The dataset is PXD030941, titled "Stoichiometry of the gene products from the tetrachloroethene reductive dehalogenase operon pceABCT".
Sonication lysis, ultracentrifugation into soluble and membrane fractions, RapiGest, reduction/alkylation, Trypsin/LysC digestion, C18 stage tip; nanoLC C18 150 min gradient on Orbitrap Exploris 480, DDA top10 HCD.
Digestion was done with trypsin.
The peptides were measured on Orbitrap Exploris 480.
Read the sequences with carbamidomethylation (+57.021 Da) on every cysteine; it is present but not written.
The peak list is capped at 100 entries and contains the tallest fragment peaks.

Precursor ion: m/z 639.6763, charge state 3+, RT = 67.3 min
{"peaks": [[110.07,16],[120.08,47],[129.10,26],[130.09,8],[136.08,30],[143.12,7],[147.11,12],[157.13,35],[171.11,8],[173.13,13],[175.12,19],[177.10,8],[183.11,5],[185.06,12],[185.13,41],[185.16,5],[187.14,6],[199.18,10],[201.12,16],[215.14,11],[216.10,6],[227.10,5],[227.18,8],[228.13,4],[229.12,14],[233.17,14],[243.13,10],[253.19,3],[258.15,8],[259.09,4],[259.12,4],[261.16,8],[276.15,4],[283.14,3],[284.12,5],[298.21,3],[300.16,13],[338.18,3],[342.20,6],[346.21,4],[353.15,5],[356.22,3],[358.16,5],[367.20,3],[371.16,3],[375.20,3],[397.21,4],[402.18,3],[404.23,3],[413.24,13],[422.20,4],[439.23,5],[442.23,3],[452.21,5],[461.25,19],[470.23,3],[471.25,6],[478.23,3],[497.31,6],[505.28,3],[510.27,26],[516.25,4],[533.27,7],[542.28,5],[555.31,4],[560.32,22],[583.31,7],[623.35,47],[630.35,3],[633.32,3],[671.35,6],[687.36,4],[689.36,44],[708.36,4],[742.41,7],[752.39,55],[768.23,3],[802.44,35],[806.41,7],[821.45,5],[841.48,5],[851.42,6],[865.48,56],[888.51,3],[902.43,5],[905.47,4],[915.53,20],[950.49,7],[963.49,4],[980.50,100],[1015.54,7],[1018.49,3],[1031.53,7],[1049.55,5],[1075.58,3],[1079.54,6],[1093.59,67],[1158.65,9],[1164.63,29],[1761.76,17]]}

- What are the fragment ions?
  {"120.08": "imm. F", "175.12": "y(1)", "177.10": "a(2)", "402.18": "b(4)-H2O", "404.23": "y(3)", "461.25": "y(4)", "505.28": "a(5)", "516.25": "b(5)-NH3", "533.27": "b(5)", "560.32": "y(5)", "671.35": "y(6)-H2O", "689.36": "y(6)", "802.44": "y(7)", "915.53": "y(8)", "1158.65": "y(11)"}

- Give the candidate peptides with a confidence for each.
  GFTNIPEGSVLIEVGQTR - 0.99
Another precursor seems to contribute: LALDLEIATYR (2+), giving b(2) 185.13, b(3) 298.21, y(2) 338.18, b(4) 413.24, y(3) 439.23, y(4) 510.27, y(5) 623.35, y(6) 752.39, y(7) 865.48, y(8) 980.50, y(9) 1093.59, y(10) 1164.63